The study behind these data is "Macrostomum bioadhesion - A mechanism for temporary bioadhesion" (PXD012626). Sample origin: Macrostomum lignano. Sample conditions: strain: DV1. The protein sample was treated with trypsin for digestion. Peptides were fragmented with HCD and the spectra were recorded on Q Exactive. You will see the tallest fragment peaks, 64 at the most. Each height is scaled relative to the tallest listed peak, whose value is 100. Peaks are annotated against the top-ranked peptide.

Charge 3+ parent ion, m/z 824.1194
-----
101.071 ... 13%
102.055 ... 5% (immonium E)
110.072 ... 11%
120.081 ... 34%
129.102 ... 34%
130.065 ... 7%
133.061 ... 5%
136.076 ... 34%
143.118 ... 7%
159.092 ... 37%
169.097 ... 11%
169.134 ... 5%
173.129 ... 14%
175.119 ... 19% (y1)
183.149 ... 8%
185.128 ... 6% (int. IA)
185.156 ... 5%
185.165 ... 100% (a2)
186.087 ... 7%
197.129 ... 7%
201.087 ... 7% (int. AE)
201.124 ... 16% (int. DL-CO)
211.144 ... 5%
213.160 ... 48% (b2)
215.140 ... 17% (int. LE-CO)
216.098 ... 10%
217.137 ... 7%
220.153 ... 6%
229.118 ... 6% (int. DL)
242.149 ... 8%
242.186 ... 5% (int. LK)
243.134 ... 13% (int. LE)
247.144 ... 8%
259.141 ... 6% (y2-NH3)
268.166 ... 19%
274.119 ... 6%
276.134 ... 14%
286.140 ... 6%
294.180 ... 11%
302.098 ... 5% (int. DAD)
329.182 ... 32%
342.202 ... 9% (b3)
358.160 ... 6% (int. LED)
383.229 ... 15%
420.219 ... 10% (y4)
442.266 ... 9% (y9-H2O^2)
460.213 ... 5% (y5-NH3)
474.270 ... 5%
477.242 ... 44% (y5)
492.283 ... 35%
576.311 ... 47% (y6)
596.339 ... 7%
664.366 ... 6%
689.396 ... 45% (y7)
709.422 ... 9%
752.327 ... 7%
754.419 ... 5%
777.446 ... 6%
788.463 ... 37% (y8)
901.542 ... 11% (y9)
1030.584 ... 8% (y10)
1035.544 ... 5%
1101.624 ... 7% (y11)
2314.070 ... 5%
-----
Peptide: VLEDADLKKEDIAEIVLVGGSTR
Est. probability: 0.99
Other candidates: -
Modified residues: none
Molecular formula: C107H184N28O38
Calculated mass: 2469.3326 Da
Explained intensity: 51%
Bond coverage: 11 of 22
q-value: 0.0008
Precursor neutral mass: 2469.336 Da
Order taken from the database: V1-L2, D4-I12, G20-T22